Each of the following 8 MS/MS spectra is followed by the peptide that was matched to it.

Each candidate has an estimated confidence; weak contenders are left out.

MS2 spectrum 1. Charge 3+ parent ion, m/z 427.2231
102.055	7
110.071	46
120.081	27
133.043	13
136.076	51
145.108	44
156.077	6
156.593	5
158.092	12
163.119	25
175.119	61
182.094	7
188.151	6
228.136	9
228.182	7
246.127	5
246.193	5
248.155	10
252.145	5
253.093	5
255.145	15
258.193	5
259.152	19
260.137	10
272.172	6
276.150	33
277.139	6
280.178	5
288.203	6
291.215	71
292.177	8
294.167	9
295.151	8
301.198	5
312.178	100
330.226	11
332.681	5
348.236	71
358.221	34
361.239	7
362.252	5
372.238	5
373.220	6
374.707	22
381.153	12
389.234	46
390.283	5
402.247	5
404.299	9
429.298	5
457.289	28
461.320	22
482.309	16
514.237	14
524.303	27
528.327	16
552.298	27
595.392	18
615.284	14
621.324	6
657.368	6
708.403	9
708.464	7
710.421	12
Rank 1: [iTRAQ4plex]-MLYLTSDHR (prob. 0.99)
Fragment assignments: 175.12: y1; 312.18: y2; 156.59: y2²⁺; 514.24: y4; 615.28: y5; 276.15: b1; 389.23: b2; 552.30: b3; 158.09: y1-NH3; 294.17: y2-H2O; 295.15: y2-NH3; 248.16: a1; 361.24: a2; 524.30: a3; 253.09: int DH; 110.07: imm(H); 136.08: imm(Y); 145.11: intact tag

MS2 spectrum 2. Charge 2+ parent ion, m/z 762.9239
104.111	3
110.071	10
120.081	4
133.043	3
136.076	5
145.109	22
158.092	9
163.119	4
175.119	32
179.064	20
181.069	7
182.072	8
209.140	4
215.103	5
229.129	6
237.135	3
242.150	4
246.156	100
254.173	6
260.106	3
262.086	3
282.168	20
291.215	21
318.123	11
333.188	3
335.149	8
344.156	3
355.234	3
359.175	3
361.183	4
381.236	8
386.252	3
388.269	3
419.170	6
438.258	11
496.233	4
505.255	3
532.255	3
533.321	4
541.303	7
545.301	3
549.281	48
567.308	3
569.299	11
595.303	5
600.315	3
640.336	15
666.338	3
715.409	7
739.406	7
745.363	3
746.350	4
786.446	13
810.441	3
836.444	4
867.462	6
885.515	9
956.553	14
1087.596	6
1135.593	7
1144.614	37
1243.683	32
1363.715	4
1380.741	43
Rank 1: [iTRAQ4plex]-HVGMAVAGLLADAR (prob. 0.99)
Fragment assignments: 175.12: y1; 246.16: y2; 361.18: y3; 545.30: y5; 715.41: y7; 786.45: y8; 885.52: y9; 956.55: y10; 1087.60: y11; 1144.61: y12; 1243.68: y13; 282.17: b1; 381.24: b2; 438.26: b3; 569.30: b4; 640.34: b5; 739.41: b6; 810.44: b7; 867.46: b8; 158.09: y1-NH3; 229.13: y2-NH3; 344.16: y3-NH3; 254.17: a1; 541.30: a4; 242.15: int AVA; 260.11: int GMA; 355.23: int AGLL; 359.18: int VGMA; 110.07: imm(H); 145.11: intact tag

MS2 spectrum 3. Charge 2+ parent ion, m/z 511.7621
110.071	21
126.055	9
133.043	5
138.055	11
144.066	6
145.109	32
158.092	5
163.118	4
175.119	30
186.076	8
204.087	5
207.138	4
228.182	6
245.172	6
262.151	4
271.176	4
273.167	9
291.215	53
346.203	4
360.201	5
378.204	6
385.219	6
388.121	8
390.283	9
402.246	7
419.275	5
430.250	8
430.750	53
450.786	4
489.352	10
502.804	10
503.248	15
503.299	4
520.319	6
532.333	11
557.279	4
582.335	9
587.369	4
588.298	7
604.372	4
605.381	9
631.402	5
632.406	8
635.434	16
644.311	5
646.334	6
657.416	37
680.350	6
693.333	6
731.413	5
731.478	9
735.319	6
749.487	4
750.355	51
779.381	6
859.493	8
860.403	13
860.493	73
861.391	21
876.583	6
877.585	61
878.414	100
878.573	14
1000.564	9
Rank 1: [iTRAQ4plex]-QGGSTC[Carbamidomethyl]IR (prob. 0.90)
Fragment assignments: 175.12: y1; 693.33: y6; 750.36: y7; 273.17: b1; 735.32: b6; 158.09: y1-NH3; 271.18: y2-NH3; 557.28: b5-H2O; 245.17: a1; 503.25: precursor-NH3²⁺; 133.04: imm(C(cam)); 145.11: intact tag

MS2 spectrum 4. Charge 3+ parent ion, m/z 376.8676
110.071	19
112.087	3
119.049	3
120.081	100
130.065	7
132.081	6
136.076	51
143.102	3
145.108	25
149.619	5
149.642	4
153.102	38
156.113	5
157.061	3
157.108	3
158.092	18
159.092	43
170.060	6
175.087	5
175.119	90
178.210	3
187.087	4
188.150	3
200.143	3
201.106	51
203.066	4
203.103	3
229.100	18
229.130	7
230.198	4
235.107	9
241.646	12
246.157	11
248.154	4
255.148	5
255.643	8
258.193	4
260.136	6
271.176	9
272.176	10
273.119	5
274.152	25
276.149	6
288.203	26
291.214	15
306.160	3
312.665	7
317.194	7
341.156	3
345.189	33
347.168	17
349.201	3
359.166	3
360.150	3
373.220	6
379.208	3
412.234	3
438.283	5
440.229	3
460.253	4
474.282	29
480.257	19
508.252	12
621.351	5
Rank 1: [iTRAQ4plex]-EAYFWLR (prob. 0.90)
Fragment assignments: 175.12: y1; 288.20: y2; 474.28: y3; 621.35: y4; 274.15: b1; 345.19: b2; 508.25: b3; 157.11: y1-H2O; 158.09: y1-NH3; 271.18: y2-NH3; 229.13: y3-NH3²⁺; 246.16: a1; 317.19: a2; 480.26: a3; 235.11: int AY; 112.09: imm(R-NH3); 120.08: imm(F); 136.08: imm(Y); 159.09: imm(W); 145.11: intact tag

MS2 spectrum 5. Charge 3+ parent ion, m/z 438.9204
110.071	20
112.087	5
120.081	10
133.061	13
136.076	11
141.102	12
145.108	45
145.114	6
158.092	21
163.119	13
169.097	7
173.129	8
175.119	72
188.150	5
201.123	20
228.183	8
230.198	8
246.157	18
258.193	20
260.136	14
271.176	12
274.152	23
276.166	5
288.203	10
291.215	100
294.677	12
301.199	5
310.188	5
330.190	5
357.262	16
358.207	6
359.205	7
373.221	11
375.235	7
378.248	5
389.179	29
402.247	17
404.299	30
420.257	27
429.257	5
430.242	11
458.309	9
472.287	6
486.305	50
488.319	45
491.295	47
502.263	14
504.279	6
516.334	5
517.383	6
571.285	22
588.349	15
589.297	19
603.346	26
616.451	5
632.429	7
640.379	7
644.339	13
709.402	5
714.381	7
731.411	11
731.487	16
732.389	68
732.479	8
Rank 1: [iTRAQ4plex]-LVEPGSPAEK[iTRAQ4plex] (prob. 0.99)
Fragment assignments: 291.22: y1; 420.26: y2; 491.30: y3; 588.35: y4; 294.68: y4²⁺; 258.19: b1; 357.26: b2; 486.31: b3; 640.38: b5; 402.25: y2-H2O; 709.40: b6-H2O; 230.20: a1; 458.31: a3; 145.11: intact tag

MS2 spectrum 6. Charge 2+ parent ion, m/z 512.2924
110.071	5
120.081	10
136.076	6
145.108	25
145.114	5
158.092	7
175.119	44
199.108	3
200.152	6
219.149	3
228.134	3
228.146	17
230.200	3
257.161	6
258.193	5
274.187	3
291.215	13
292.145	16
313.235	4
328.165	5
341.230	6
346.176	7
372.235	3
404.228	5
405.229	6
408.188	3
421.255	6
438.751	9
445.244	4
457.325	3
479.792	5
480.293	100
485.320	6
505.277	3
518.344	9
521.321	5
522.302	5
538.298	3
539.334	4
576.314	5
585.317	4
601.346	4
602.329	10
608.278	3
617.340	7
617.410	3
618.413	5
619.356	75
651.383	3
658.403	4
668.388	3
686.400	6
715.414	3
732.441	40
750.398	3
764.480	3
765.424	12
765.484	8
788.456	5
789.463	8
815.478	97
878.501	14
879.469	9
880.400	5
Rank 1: [iTRAQ4plex]-M[Oxidation]LPTFVR (prob. 0.99)
Fragment assignments: 175.12: y1; 274.19: y2; 421.26: y3; 522.30: y4; 619.36: y5; 732.44: y6; 292.15: b1; 405.23: b2; 750.40: b5; 158.09: y1-NH3; 257.16: y2-NH3; 404.23: y3-NH3; 505.28: y4-NH3; 601.35: y5-H2O; 602.33: y5-NH3; 715.41: y6-NH3; 341.23: b2-CH4SO; 539.33: b4-CH4SO; 585.32: b4-H2O; 686.40: b5-CH4SO; 480.29: precursor-CH4SO²⁺; 328.17: int PTF-H2O; 346.18: int PTF; 445.24: int PTFV; 120.08: imm(F); 145.11: intact tag

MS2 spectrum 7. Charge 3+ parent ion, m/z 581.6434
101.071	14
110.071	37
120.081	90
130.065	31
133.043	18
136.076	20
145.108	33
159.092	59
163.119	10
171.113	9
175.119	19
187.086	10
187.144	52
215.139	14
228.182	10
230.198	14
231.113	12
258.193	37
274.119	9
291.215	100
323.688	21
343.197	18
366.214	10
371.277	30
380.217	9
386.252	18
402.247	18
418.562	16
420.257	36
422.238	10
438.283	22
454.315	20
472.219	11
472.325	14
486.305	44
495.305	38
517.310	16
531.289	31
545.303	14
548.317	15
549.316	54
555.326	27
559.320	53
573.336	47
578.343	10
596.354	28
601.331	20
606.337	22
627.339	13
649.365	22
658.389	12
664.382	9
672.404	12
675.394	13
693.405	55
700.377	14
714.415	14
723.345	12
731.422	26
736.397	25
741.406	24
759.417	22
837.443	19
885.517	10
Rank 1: [iTRAQ4plex]-LLDSWFTSTQEK[iTRAQ4plex] (prob. 0.99)
Fragment assignments: 291.22: y1; 420.26: y2; 548.32: y3; 649.37: y4; 736.40: y5; 837.44: y6; 258.19: b1; 371.28: b2; 486.31: b3; 573.34: b4; 759.42: b5; 402.25: y2-H2O; 531.29: y3-NH3; 555.33: b4-H2O; 741.41: b5-H2O; 230.20: a1; 731.42: a5; 274.12: int SW; 101.07: imm(Q); 120.08: imm(F); 159.09: imm(W); 145.11: intact tag

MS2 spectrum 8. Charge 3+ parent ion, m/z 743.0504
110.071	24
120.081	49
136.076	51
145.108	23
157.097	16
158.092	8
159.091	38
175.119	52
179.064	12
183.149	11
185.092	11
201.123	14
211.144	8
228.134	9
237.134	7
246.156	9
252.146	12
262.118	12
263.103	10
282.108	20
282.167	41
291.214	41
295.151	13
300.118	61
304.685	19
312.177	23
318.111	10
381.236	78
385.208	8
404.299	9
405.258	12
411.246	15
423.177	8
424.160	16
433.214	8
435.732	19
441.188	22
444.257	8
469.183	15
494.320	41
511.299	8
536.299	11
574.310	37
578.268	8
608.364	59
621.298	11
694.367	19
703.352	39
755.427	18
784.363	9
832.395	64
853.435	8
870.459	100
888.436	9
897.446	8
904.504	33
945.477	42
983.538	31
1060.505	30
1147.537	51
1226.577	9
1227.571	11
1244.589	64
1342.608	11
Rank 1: [iTRAQ4plex]-HVINFDLPSDIEEYVHR (prob. 0.99)
Fragment assignments: 175.12: y1; 312.18: y2; 411.25: y3; 574.31: y4; 703.35: y5; 832.40: y6; 945.48: y7; 1060.51: y8; 1147.54: y9; 1244.59: y10; 282.17: b1; 381.24: b2; 494.32: b3; 608.36: b4; 304.69: b4²⁺; 755.43: b5; 870.46: b6; 435.73: b6²⁺; 983.54: b7; 158.09: y1-NH3; 295.15: y2-NH3; 1226.58: y10-H2O; 1227.57: y10-NH3; 853.44: b6-NH3; 157.10: int PS-CO; 183.15: int LP-CO; 185.09: int PS; 211.14: int LP; 228.13: int IN; 237.13: int VH; 262.12: int NF; 263.10: int FD; 282.11: int PSD-H2O; 300.12: int PSD; 110.07: imm(H); 120.08: imm(F); 136.08: imm(Y); 145.11: intact tag

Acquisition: Derived from Mus musculus. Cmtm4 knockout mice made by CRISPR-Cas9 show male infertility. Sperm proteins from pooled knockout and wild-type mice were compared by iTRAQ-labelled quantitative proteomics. The sample: material: sperm; itraq mix: Cmtm4 knockout and wild type. Digestion: trypsin. MS used: Q Exactive.